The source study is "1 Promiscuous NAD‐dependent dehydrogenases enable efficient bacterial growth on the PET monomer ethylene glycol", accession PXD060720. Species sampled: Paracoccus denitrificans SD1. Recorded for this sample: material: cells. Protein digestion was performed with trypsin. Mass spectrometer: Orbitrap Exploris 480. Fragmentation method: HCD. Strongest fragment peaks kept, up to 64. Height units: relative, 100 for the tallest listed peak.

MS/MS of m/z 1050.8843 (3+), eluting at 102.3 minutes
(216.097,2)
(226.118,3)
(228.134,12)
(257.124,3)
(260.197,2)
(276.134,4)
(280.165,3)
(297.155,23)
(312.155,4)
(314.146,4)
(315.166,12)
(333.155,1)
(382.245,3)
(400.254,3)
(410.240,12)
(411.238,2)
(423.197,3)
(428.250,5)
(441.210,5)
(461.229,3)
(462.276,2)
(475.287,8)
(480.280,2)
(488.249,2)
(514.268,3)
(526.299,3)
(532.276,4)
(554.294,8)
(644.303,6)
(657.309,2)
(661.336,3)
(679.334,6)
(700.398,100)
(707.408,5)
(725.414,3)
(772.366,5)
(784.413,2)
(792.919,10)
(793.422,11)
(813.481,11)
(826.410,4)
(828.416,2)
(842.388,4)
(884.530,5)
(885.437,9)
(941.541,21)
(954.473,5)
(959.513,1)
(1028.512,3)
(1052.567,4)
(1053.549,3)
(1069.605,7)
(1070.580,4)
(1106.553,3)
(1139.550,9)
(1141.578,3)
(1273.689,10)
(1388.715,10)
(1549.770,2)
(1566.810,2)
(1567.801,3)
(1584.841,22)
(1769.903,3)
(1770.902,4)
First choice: VQSIPTVYAFFQGQPVDGFQGAIPQSQIK
ID confidence: very strong
Alternative assignments: -
Molecular formula: C146H220N36O42
Error: +4.0 ppm
Cleavages seen: 15 of 28
Protein: Thioredoxin domain (Pden_2371, A1B4L7)
Residues: 87-115
Observed mass: 3149.631 Da
Order not shown by the fragments: V1-Q2, P5-V7, Y8-A9, F10-Q12, G13-Q14, P15-V16, G18-F19, G21-A22, P24-Q25, S26-Q27, I28-K29
Ion assignments: 260.197 (y2); 475.287 (y4); 700.398 (y6); 813.481 (y7); 941.541 (y9); 1069.605 (y10); 1273.689 (y12); 1388.715 (y13); 1584.841 (y15); 792.919 (y15++); 1769.903 (y17); 228.134 (b2); 315.166 (b3); 428.250 (b4); 725.414 (b7); 959.513 (b9); 1052.567 (y10-NH3); 526.299 (y10-H2O++); 1567.801 (y15-NH3); 784.413 (y15-NH3++); 297.155 (b3-H2O); 410.240 (b4-H2O); 707.408 (b7-H2O); 1549.770 (b14-NH3); 400.254 (a4); 216.097 (internal QS); 226.118 (internal QP); 257.124 (internal QGA); 276.134 (internal FQ); 312.155 (internal PVD); 314.146 (internal QGQ); 333.155 (internal FQG); 441.210 (internal PQSQ); 532.276 (internal PTVYA); 554.294 (internal PQSQI); 644.303 (internal PVDGFQ); 793.422 (y15++ isotope); 1770.902 (y17 isotope)